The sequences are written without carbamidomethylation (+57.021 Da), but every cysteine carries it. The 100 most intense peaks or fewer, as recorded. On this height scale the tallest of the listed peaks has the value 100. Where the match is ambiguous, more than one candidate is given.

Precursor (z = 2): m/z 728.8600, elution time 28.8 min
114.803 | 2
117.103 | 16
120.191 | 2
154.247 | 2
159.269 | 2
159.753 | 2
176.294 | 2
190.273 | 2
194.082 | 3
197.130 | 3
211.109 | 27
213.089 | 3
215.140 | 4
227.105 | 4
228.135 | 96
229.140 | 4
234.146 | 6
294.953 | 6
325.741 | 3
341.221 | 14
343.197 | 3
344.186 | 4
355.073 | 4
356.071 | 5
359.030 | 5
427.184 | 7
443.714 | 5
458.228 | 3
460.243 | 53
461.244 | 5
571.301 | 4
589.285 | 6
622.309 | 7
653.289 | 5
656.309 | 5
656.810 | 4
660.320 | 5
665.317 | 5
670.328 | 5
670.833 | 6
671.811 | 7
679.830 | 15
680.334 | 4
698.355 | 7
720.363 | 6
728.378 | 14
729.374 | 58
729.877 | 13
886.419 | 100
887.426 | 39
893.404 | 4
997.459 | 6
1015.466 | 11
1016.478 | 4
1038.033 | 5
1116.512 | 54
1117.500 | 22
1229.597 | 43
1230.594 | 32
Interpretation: VQITEPEAEPESK (0.90)
Calculated mass: 1455.7093 Da | Explained intensity: 69% | Cleavages seen: 8 of 12 | From protein: Rab11 family-interacting protein 1 (RAB11FIP1, Q6WKZ4) | Position in protein: 508-520 | Taxon: Homo sapiens | Neutral mass: 1455.705 Da
Interpreted peaks:
234.146,y2
460.243,y4
589.285,y5
660.320,y6
886.419,y8
443.714,y8²⁺
1015.466,y9
1116.512,y10
1229.597,y11
228.135,b2
341.221,b3
997.459,y9-H2O
670.328,y12-H2O²⁺
211.109,b2-NH3
197.130,internal IT-H2O
215.140,internal IT
227.105,internal EP
343.197,internal QIT
344.186,internal ITE
427.184,internal EPEA
229.140,b2 M+1
461.244,y4 M+1
670.833,y12-H2O²⁺ M+1
887.426,y8 M+1
1016.478,y9 M+1
1230.594,y11 M+1

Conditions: Taxon: Homo sapiens. The peptide ions were fragmented by HCD.